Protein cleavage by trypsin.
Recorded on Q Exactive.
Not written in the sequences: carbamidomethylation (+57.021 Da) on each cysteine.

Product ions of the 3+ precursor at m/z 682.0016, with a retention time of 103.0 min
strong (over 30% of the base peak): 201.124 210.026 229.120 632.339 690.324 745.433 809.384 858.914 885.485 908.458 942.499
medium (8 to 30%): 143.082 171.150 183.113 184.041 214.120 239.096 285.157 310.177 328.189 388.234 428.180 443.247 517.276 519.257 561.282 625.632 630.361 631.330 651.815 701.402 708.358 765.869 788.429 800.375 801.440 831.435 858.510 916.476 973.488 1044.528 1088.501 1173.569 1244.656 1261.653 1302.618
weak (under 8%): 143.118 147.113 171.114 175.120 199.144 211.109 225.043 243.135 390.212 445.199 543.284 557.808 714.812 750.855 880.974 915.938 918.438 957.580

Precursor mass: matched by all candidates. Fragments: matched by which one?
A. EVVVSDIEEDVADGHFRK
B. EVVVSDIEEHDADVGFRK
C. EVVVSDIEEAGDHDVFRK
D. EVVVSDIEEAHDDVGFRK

Result: C, EVVVSDIEEAGDHDVFRK. The matched b and y ions number 12 for A, 12 for B, 15 for C and 13 for D.

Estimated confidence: 0.99
Ions assigned: y1 = 147.113, int(VV-CO) = 171.150, int(VV) = 199.144, a2 = 201.124, b2-H2O = 211.109, b2 = 229.120, int(IE) = 243.135, b3-H2O = 310.177, b3 = 328.189, y11(2+) = 651.815, y12(2+) = 708.358, y13(2+) = 765.869, y14-H2O(2+) = 800.375, y6 = 801.440, y14(2+) = 809.384, y15(2+) = 858.914, y16(2+) = 908.458, y7 = 916.476, y8 = 973.488, y9 = 1044.528, y10 = 1173.569, y11 = 1302.618